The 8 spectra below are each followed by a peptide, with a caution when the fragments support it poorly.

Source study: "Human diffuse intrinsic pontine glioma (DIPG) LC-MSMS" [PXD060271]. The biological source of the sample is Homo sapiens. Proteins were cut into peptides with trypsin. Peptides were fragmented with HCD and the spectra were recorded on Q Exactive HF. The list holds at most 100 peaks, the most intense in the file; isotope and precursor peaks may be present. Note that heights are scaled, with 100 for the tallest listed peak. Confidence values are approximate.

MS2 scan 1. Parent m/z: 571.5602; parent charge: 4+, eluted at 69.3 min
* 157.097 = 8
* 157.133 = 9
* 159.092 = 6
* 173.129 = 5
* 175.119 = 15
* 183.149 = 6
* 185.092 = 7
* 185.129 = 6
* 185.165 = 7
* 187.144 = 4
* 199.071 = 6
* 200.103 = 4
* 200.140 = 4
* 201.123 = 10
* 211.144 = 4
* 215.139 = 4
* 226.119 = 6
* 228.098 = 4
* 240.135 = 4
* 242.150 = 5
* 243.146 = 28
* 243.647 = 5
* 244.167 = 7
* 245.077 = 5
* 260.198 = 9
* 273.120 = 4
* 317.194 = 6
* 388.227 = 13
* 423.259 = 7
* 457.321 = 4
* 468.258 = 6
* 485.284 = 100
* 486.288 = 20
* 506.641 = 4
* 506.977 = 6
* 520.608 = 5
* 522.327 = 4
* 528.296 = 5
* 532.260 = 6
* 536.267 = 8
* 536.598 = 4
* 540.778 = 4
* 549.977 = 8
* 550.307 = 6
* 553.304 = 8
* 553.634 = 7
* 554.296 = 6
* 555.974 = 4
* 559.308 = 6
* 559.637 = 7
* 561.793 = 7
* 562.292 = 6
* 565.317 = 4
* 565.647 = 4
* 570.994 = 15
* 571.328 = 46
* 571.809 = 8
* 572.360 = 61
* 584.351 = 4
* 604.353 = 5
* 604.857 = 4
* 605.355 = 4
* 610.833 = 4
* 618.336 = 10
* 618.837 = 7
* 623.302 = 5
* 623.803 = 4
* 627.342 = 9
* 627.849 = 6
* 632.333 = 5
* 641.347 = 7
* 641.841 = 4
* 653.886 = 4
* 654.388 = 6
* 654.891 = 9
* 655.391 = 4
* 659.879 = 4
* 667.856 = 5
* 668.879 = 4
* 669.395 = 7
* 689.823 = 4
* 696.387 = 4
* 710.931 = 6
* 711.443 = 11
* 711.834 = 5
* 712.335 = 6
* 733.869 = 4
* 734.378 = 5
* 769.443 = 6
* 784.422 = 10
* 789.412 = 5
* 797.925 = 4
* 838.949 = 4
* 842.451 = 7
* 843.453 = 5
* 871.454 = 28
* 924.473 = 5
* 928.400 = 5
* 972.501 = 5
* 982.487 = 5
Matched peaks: none
Putative peptide: unassigned
Measured neutral mass: 2282.212 Da

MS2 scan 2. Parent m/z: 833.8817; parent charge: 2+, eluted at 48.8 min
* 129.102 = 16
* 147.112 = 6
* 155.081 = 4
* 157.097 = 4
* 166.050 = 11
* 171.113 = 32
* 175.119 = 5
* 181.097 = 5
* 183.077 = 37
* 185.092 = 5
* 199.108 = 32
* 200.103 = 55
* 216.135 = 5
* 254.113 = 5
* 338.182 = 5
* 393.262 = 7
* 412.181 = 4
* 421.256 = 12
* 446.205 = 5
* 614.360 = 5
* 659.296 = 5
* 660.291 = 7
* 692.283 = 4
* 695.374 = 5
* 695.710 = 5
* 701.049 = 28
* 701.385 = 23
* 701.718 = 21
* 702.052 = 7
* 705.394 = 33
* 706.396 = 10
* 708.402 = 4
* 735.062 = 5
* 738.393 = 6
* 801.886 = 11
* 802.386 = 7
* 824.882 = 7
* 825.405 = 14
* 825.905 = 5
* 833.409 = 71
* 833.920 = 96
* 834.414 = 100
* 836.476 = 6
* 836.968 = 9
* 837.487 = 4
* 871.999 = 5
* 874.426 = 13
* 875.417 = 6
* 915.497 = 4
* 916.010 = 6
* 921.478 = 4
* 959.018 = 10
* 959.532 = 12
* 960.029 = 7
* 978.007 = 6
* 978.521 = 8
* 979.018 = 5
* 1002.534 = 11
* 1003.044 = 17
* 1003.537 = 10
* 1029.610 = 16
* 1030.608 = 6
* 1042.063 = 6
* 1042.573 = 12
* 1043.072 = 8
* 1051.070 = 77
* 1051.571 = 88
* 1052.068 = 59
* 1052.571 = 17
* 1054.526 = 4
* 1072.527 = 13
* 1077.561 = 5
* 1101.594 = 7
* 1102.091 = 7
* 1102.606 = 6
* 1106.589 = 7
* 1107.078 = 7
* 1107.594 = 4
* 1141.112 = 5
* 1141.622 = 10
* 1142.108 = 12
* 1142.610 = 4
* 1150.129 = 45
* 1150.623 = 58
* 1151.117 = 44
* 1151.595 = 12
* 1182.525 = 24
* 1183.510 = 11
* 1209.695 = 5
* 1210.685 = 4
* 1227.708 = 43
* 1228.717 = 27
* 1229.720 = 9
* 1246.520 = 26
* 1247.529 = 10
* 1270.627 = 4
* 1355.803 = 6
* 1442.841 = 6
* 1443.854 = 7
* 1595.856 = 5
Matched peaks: none
Putative peptide: not identified
Measured neutral mass: 1665.749 Da

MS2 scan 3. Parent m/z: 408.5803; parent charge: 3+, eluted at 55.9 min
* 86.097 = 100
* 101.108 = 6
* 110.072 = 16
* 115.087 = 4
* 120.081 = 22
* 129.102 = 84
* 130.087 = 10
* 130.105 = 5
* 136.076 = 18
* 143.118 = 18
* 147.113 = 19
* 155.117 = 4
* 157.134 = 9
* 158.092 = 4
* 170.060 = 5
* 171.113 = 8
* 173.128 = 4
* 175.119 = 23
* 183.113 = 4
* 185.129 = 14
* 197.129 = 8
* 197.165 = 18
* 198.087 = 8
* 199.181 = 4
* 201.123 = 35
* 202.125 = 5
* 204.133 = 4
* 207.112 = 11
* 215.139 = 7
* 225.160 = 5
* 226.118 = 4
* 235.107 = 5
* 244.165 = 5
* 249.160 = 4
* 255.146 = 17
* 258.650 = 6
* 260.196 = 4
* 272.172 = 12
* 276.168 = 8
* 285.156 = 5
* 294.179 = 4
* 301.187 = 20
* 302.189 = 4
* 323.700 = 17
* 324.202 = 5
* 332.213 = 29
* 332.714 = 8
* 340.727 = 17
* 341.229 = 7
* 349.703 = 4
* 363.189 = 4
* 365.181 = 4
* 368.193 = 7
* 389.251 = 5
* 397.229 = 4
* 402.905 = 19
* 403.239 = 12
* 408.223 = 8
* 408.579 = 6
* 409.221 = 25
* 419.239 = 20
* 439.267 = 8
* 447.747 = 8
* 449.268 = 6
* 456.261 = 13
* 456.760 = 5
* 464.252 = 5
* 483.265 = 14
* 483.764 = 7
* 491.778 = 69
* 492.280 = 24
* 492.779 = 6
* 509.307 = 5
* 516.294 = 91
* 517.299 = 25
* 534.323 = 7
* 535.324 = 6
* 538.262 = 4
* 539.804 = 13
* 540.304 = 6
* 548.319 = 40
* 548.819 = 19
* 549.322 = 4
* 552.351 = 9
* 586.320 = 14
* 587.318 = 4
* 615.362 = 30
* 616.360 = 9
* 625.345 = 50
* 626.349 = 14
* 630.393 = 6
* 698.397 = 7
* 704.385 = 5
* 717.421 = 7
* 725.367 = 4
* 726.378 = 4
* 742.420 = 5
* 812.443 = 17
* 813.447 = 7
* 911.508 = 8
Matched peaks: none
Putative peptide: no reliable match
Measured neutral mass: 1222.719 Da

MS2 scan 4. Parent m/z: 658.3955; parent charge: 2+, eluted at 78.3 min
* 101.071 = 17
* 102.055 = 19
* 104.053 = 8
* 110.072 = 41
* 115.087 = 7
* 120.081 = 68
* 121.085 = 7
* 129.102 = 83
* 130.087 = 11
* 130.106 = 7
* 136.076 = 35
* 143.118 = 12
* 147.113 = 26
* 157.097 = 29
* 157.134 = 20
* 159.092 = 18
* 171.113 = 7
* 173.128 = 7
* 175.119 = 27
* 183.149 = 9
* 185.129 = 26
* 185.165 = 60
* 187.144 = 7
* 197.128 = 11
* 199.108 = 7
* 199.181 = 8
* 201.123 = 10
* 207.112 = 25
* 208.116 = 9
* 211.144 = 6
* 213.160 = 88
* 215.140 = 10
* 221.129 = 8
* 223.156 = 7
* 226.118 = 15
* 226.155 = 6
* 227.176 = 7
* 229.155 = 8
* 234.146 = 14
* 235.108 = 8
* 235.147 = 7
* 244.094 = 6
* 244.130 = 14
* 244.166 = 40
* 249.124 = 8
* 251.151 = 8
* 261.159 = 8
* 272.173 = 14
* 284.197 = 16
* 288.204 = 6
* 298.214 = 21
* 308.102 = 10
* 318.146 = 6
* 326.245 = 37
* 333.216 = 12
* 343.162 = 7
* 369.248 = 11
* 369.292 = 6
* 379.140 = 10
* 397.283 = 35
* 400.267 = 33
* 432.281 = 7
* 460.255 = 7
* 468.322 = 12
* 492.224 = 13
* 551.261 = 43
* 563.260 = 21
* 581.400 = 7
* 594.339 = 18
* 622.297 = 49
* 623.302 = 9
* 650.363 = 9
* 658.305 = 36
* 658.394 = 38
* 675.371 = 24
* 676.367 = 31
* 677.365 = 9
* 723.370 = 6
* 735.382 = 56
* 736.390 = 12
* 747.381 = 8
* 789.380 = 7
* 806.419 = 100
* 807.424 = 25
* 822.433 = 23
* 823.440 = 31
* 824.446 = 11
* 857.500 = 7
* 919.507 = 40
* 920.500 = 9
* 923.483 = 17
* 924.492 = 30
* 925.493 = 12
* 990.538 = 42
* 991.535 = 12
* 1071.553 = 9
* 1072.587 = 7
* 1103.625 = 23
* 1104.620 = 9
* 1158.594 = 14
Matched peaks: y1 +K 147.113, y9 919.507, y9²⁺ 460.255, y10 +A 990.538, y11 +L 1103.625, b2 +VL 213.160, b3 +L 326.245, b4 +A 397.283, b5 +A 468.322, y1-H2O 129.102, y1-NH3 130.087, a2 185.165, precursor²⁺ 658.394, LLA internal 298.214, LLAA internal 369.248, y1-H2O+i 130.106, y10+i 991.535, y11+i 1104.620
Putative peptide: VLLAAAVC[+71.0371]TKAGK [tentative, 50%]; or other [tentative, 50%]
Measured neutral mass: 1314.776 Da

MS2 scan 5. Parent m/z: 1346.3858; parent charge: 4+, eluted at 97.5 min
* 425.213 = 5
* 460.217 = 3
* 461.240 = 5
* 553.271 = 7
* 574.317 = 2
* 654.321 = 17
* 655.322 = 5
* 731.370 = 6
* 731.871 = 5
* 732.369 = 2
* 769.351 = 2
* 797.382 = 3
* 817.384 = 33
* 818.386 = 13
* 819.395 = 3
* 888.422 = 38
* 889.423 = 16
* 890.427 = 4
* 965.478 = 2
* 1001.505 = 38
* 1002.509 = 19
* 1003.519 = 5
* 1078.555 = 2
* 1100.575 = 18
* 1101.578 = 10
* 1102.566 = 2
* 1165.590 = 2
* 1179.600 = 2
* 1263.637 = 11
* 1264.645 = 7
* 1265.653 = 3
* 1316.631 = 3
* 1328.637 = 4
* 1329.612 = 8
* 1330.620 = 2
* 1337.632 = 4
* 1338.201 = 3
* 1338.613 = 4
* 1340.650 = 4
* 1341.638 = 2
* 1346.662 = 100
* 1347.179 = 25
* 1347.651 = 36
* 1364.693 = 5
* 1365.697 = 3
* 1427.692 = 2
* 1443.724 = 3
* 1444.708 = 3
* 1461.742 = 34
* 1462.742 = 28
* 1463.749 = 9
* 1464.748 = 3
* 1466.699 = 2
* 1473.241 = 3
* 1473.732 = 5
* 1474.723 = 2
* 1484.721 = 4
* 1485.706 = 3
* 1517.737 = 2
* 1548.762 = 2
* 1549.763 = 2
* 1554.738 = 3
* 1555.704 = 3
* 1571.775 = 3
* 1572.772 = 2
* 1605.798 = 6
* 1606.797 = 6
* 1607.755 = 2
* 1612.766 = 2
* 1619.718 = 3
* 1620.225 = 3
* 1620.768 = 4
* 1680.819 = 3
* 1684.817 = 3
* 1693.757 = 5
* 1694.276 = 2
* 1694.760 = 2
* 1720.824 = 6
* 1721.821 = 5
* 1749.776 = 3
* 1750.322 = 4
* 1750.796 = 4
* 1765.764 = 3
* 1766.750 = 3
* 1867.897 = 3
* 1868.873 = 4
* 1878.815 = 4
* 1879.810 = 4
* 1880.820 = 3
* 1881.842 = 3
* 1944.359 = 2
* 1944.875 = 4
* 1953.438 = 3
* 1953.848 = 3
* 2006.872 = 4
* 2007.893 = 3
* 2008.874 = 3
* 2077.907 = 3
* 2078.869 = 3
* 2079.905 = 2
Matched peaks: none
Putative peptide: not identified
Measured neutral mass: 5381.514 Da

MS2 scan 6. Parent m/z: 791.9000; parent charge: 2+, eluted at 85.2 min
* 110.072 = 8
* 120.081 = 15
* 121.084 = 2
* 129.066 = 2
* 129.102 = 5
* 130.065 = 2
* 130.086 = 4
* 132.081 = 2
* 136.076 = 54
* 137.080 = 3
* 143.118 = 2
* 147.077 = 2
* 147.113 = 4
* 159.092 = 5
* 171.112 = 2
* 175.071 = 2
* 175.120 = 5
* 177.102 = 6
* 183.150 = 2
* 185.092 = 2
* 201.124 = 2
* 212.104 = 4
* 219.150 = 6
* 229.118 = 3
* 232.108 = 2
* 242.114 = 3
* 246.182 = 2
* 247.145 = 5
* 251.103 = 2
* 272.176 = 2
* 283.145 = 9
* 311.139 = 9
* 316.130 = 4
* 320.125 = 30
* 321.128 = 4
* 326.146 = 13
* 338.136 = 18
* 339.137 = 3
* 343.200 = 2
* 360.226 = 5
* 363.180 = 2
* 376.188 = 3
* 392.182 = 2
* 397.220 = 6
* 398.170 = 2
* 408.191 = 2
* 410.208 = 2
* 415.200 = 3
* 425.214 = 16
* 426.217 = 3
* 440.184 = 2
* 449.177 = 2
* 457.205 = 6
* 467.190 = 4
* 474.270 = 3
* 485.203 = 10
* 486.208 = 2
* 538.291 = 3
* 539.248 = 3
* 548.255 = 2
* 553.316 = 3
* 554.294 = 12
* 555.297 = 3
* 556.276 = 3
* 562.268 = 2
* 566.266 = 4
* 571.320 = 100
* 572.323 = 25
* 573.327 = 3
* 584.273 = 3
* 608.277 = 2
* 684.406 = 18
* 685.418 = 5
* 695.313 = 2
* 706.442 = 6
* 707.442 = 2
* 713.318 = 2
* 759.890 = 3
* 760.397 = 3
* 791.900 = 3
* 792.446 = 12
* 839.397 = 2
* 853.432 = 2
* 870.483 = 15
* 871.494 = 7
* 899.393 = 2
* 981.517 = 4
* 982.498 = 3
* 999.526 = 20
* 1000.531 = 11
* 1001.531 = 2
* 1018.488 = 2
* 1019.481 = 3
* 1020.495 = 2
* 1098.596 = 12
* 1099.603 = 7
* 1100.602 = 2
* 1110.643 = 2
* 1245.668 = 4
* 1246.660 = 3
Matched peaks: none
Putative peptide: no confident match
Measured neutral mass: 1581.785 Da

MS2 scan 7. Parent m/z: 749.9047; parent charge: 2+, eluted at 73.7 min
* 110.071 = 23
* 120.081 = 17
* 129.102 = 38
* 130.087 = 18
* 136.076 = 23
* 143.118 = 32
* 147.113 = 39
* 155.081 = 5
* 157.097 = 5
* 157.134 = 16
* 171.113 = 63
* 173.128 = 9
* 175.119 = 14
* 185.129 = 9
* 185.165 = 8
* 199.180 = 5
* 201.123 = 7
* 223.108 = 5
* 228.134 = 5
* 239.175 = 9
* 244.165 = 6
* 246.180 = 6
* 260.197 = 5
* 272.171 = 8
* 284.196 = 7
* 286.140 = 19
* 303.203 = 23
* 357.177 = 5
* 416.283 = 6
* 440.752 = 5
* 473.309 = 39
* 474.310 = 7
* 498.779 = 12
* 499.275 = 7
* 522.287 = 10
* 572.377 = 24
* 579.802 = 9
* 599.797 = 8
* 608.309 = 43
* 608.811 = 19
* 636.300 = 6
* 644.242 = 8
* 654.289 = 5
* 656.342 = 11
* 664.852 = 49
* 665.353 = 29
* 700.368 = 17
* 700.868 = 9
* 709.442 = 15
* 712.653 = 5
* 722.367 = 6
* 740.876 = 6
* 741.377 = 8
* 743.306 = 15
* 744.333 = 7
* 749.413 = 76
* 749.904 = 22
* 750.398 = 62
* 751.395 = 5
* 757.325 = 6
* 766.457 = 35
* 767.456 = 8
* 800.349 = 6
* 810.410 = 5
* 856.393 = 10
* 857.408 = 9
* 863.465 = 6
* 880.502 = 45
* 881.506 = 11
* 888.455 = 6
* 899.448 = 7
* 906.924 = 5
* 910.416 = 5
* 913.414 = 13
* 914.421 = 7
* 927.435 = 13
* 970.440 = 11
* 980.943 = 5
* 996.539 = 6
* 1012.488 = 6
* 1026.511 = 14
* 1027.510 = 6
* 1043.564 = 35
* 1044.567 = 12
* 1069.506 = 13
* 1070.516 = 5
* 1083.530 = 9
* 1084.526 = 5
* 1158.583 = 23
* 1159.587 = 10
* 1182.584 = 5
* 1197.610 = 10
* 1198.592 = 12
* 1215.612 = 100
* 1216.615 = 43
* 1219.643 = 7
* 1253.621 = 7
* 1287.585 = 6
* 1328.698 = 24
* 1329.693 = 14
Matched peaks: none
Putative peptide: no confident match
Measured neutral mass: 1497.795 Da

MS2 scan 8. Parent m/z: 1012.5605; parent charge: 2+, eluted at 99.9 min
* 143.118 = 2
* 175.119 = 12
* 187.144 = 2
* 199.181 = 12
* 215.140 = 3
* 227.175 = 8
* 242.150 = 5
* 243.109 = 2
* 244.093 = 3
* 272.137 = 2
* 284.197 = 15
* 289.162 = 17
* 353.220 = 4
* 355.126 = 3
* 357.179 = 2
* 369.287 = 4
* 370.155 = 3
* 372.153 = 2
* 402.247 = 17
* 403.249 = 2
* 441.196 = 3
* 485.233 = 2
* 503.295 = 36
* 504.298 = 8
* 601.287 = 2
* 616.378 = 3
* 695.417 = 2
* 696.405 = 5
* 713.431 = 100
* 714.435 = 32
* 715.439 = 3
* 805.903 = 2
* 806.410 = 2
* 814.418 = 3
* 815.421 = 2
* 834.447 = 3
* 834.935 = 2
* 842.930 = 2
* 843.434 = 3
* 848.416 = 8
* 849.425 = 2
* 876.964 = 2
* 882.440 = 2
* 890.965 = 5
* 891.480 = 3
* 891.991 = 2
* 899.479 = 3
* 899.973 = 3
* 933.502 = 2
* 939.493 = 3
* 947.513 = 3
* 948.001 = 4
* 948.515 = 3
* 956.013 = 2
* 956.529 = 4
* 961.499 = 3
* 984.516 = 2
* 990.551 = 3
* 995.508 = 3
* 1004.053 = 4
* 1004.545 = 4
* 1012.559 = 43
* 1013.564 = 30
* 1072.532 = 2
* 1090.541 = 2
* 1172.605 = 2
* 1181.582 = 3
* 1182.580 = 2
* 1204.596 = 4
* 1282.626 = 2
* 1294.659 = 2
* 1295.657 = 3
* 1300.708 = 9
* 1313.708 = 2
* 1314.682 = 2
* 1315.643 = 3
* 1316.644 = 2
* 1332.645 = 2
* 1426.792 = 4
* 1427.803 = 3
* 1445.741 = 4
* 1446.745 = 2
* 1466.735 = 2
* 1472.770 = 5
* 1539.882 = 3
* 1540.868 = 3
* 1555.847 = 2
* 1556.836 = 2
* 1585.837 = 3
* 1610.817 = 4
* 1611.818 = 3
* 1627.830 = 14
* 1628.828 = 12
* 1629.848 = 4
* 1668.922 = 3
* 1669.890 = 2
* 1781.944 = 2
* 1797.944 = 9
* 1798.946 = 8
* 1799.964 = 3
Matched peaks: none
Putative peptide: unassigned
Measured neutral mass: 2023.106 Da